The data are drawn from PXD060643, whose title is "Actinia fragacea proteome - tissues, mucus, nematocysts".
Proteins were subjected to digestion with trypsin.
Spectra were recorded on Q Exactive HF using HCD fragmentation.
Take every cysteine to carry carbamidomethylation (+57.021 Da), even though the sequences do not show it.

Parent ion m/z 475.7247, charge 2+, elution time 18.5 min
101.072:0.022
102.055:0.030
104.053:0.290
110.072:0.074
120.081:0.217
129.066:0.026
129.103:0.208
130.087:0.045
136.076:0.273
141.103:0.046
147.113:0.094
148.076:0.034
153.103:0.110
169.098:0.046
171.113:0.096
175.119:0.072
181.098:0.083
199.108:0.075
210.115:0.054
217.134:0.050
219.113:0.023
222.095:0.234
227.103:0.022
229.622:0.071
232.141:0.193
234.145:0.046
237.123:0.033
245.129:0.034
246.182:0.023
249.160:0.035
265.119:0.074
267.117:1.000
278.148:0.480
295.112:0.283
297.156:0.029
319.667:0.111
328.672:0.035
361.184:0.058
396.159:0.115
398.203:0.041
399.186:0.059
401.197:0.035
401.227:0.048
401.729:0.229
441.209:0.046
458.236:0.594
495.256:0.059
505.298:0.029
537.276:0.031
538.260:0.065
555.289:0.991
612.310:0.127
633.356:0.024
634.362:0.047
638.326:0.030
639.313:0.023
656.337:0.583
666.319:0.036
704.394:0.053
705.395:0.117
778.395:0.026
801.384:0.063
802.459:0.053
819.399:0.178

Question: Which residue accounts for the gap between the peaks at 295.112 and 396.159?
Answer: The observed gap, 101.047, agrees with the residue mass of threonine (T), 101.048.

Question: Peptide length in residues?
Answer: 8 residues in total.

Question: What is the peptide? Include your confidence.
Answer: MYTPPEGR 99%

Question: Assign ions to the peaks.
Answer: 175.12: y1 +R, 232.14: y2 +G, 361.18: y3 +E, 458.24: y4 +P, 229.62: y4 2+, 555.29: y5 +P, 278.15: y5 2+, 656.34: y6 +T, 328.67: y6 2+, 819.40: y7 +Y, 295.11: b2 +MY, 396.16: b3 +T, 441.21: y4-NH3, 537.28: y5-H2O, 538.26: y5-NH3, 638.33: y6-H2O, 639.31: y6-NH3, 319.67: y6-H2O 2+, 801.38: y7-H2O, 401.20: y7-H2O 2+, 267.12: a2, 171.11: TP-CO internal, 181.10: TP-H2O internal, 199.11: TP internal, 227.10: PE internal, 237.12: YT-CO internal, 265.12: YT internal, 102.06: immonium E, 104.05: immonium M, 136.08: immonium Y

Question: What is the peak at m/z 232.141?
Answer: The ion y2 gives the peak at m/z 232.141; it corresponds to the last 2 residues (GR), charge 1+.

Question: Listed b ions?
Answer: b2 and b3.